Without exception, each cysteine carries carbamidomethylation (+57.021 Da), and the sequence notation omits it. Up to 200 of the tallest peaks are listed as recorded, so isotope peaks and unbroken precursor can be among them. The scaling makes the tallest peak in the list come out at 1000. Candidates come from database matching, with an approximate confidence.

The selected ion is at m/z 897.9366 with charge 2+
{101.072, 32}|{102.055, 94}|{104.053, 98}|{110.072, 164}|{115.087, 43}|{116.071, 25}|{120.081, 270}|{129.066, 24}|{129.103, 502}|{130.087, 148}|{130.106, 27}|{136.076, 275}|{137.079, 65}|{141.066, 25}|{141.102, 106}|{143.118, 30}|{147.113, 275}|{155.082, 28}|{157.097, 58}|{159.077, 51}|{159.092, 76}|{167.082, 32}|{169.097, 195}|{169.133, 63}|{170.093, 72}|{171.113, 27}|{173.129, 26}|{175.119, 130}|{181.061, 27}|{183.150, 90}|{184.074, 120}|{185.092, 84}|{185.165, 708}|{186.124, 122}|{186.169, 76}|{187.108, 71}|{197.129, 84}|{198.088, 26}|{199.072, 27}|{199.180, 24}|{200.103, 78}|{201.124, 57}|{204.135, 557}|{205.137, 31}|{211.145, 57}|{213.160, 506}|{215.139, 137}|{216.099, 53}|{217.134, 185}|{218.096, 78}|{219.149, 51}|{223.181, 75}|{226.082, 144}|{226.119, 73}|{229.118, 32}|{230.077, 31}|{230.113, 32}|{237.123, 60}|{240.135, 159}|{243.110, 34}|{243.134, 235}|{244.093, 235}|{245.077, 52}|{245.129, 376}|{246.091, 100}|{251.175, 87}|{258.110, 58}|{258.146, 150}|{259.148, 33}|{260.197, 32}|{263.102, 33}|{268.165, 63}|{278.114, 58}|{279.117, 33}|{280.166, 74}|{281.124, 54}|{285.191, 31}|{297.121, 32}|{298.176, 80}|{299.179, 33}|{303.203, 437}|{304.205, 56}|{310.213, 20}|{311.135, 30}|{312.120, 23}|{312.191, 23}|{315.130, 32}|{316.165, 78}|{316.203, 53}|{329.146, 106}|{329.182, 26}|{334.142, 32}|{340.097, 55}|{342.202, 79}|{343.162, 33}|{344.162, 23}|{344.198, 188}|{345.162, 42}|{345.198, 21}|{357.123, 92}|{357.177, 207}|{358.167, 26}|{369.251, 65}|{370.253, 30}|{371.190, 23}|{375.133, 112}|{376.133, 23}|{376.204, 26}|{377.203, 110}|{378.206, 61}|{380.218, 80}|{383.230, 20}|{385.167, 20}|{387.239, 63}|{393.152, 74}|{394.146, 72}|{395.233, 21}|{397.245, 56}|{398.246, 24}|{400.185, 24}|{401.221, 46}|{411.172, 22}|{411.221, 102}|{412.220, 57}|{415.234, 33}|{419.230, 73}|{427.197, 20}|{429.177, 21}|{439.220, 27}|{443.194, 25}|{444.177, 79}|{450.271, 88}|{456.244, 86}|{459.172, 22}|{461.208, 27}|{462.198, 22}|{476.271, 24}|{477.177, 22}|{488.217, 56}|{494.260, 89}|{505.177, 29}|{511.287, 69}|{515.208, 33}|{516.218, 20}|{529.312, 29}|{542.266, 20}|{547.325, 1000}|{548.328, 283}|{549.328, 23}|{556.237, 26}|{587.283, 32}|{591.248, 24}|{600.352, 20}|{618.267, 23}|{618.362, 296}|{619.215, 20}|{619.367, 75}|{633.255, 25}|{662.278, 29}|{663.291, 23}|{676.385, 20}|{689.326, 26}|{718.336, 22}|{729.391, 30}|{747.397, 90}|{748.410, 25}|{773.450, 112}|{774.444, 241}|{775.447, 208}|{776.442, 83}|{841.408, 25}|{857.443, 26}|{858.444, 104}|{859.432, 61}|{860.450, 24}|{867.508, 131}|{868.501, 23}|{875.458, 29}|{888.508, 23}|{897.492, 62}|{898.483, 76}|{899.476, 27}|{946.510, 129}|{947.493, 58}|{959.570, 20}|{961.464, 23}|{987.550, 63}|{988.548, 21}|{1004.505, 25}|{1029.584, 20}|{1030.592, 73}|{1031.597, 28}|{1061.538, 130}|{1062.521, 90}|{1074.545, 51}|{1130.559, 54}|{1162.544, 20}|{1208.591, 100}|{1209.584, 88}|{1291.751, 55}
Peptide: VLENMFDAQEAPFVGK
Match confidence: 0.99
Elemental formula: C81H123N19O25S
Monoisotopic mass: 1793.8658 Da
Bonds covered: 14 of 15
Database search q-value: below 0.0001
From protein: Non-repetitive nucleoporin (NCU04463, Q7RYE4)
Protein's organism: Neurospora crassa
Observed mass: 1793.859 Da
Order not shown by the fragments: V1-L2
Identified fragments: 101.07 = imm Q, 102.06 = imm E, 104.05 = imm M, 120.08 = imm F, 129.10 = y1-18, 130.09 = y1-17, 130.11 = y1-18 isotope, 147.11 = y1, 185.17 = a2, 186.12 = y2-18, 186.17 = a2 isotope, 187.11 = y2-17, 204.14 = y2, 205.14 = y2 isotope, 213.16 = b2, 285.19 = y3-18, 303.20 = y3, 304.21 = y3 isotope, 311.14 = internal AQE-18, 315.13 = internal DAQ, 316.17 = internal APF, 329.15 = internal AQE, 334.14 = internal FDA, 342.20 = b3, 344.20 = internal PFV, 345.20 = internal PFV isotope, 357.12 = internal ENM-18, 357.18 = internal LEN, 375.13 = internal ENM, 376.13 = internal ENM isotope, 394.15 = internal MFD, 400.19 = internal AQEA, 401.22 = internal PFVG, 415.23 = internal APFV, 439.22 = b4-17, 450.27 = y4, 456.24 = b4, 462.20 = internal FDAQ, 488.22 = internal LENM, 547.33 = y5, 548.33 = y5 isotope, 549.33 = y5 2nd isotope, 587.28 = b5, 618.36 = y6, 619.37 = y6 isotope, 718.34 = y13-18^2, 729.39 = y7-18, 747.40 = y7, 857.44 = y8-18, 858.44 = y8-17, 875.46 = y8, 946.51 = y9, 1061.54 = y10, 1208.59 = y11, 1209.58 = y11 isotope

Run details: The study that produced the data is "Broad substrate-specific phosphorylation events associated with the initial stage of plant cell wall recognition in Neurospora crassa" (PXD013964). The sample derives from Neurospora crassa. Recorded for this sample: strain: FGSC 2489; genotype: wild type; medium: Vogel's salts, pre-grown on 2% sucrose; treatment: D-galacturonic acid + L-rhamnose; dose: 1 mM each; time: 2 minute. Proteolysis: trypsin. Instrument of acquisition: Q Exactive.